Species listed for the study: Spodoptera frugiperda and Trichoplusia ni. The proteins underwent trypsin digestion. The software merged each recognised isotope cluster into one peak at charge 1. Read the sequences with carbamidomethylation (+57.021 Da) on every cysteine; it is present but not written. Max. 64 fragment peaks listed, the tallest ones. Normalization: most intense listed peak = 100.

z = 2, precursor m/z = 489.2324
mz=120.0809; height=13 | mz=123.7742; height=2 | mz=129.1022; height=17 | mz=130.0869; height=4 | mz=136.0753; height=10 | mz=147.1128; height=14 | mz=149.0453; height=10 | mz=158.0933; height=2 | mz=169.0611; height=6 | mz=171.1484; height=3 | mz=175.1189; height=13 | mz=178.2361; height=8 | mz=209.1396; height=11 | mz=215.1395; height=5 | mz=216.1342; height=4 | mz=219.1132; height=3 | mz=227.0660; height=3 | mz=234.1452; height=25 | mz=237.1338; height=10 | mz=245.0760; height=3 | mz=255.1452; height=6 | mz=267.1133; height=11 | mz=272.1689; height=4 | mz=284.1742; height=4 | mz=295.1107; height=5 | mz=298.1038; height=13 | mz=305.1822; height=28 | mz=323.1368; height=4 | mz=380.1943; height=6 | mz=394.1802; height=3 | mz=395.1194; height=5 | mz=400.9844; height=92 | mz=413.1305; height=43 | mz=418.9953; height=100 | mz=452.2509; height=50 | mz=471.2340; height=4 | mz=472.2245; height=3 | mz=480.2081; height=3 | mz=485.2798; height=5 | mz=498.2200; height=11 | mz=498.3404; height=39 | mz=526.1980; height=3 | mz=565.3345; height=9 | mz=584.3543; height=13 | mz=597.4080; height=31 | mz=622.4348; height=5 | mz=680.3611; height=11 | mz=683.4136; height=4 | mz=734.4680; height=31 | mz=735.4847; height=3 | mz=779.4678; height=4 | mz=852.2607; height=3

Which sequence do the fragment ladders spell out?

For the precursor at m/z 489.2324 in charge state 2+, the neutral mass is 976.450 Da.

y ladder from the C-terminus, baseline water + proton = 19.018:
y1 147.1128: +128.0950 = K
y2 234.1452: +87.0324 = S
y3 305.1822: +71.0370 = A
y4 452.2509: +147.0687 = F
y5 565.3345: +113.0836 = L/I
y6 680.3611: +115.0266 = D
From: last y ion; to: whole peptide (MH+); difference: 297.10 = perhaps C(+57.02) + H (order unknown)

Stepping through the b ions from the N-terminus, beginning from a proton (1.007):
b? 169.0611: +168.0538 = a gap, not read here
b? 298.1038: +129.0427 = E
b? 413.1305: +115.0267 = D

These singly charged ions give only part of the sequence: <gap 168.0538>EDLFASK. Mass does not tell L from I, so L stands for either.

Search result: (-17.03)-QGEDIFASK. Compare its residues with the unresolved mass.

(-17.03)-QG weighs 168.053, for the gap of 168.0538.
Total: 976.450 Da calculated, 976.450 Da from the precursor.

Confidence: near certain, 99%
Fragment assignments:
m/z 147.1128: y1
m/z 234.1452: y2
m/z 305.1822: y3
m/z 452.2509: y4
m/z 565.3345: y5
m/z 680.3611: y6
m/z 169.0611: b2
m/z 298.1038: b3
m/z 413.1305: b4
m/z 129.1022: y1-H2O
m/z 130.0869: y1-NH3
m/z 216.1342: y2-H2O
m/z 395.1194: b4-H2O
m/z 120.0809: Imm-F